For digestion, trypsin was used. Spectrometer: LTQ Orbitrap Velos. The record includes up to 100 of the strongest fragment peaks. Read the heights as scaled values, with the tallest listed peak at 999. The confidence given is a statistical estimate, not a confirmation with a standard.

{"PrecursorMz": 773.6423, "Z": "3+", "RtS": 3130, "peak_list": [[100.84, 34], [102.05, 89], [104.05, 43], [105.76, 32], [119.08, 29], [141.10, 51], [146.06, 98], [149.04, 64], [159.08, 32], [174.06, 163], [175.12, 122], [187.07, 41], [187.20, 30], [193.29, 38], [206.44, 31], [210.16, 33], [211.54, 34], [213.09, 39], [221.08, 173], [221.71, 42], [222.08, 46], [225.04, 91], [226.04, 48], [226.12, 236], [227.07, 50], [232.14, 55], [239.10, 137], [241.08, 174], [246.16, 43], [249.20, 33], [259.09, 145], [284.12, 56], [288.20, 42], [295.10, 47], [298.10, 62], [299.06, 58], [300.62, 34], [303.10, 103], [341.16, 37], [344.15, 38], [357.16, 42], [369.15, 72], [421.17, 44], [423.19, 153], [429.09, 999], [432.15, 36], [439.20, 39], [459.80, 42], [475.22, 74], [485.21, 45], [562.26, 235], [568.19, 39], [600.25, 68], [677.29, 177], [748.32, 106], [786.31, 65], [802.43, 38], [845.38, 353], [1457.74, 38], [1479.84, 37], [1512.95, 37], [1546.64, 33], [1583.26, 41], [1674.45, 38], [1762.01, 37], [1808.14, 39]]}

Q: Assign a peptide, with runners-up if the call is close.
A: [+42.0106]-MEEQPQMQDADEPADSGGEGR 99%

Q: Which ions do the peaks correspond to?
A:
mz,ion
102.05,immonium E
104.05,immonium M
146.06,a1
174.06,b1
175.12,y1
232.14,y2
284.12,internal-PAD
303.10,b2
344.15,y3-NH3
357.16,internal-PQM
423.19,y9++
432.15,b3
475.22,y5
562.26,y6
677.29,y7
748.32,y8
845.38,y9